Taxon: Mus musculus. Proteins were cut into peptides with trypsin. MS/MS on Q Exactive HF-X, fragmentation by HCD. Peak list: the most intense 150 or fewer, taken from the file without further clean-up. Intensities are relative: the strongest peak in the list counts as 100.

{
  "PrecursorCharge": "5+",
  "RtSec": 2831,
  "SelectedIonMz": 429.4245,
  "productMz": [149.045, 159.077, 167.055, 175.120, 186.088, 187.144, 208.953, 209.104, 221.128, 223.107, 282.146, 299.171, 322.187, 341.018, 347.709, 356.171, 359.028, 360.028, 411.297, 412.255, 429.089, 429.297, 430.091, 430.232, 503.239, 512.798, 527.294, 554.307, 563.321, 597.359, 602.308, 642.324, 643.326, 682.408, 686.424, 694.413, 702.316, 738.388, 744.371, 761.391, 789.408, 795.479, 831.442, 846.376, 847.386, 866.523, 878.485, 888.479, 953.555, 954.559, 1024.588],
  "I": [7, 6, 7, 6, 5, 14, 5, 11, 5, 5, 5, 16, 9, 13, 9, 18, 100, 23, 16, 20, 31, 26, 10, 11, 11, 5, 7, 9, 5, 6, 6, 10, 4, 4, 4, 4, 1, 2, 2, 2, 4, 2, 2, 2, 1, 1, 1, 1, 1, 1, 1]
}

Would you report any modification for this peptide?
The answer is no.

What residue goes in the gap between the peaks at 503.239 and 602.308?
The step is 99.069; valine (V) has residue mass 99.068 and matches it.

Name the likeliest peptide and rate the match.
AHFFVEDATTASALKGVNHK
Match probability: 99%

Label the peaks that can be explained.
- y5, 554.31
- y6, 682.41
- y7, 795.48
- y8, 866.52
- y9, 953.56
- y10, 1024.59
- y10²⁺, 512.80
- y11²⁺, 563.32
- b2, 209.10
- b3, 356.17
- b4, 503.24
- b5, 602.31
- b7, 846.38
- b7 isotope, 847.39
- y9 isotope, 954.56

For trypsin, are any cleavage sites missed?
The count is 1, after K15.

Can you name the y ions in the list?
y5, y6, y7, y8, y9, y10 and y11.

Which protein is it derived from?
Nuclear RNA export factor 1 (Nxf1, Q99JX7), residues 158 to 177.